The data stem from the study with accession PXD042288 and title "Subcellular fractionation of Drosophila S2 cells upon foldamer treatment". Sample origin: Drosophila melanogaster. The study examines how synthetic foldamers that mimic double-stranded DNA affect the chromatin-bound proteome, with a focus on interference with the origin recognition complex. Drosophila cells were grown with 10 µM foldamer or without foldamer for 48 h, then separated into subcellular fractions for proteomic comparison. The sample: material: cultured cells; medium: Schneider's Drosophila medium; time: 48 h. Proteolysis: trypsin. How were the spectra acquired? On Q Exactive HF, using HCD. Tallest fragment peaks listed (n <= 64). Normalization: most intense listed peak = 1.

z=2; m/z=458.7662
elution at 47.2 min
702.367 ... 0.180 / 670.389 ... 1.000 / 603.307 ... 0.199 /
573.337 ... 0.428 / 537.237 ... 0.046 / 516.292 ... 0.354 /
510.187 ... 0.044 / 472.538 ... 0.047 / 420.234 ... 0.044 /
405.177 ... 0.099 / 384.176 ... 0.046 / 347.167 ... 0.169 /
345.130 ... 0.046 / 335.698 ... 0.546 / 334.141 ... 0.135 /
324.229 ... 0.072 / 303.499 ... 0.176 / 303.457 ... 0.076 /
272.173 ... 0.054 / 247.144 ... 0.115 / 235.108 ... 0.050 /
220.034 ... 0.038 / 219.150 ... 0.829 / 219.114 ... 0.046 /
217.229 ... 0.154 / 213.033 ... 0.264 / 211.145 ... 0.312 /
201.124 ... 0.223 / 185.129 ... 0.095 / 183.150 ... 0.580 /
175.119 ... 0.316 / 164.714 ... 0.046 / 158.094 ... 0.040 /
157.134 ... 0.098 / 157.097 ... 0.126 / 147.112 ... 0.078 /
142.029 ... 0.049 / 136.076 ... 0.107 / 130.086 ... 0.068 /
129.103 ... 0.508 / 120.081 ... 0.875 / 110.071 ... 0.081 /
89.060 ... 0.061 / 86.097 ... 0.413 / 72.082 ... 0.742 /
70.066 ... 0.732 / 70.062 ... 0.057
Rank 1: FVPLLGDR [85%]
Formula: C43H69N11O11; Calculated monoisotopic mass: 915.5178 Da; Precursor error: +0.0 ppm; Cleavages seen: 4 of 7; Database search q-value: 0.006; Protein match: Phosphoribosylformylglycinamidine synthase (Pfas, P35421); Protein positions: 141-148; Species: Drosophila melanogaster; Precursor neutral mass: 915.518 Da; Order not shown by the fragments: F1-V2, G6-D7
Ions assigned: 70.066 (Imm-P) | 72.082 (Imm-V) | 86.097 (Imm-L/I) | 120.081 (Imm-F) | 158.094 (y1-NH3) | 175.119 (y1) | 183.150 (internal-PL-CO) | 211.145 (internal-PL) | 219.150 (a2) | 247.144 (b2) | 324.229 (internal-PLL) | 335.698 (y6++) | 347.167 (y3) | 573.337 (y5) | 670.389 (y6)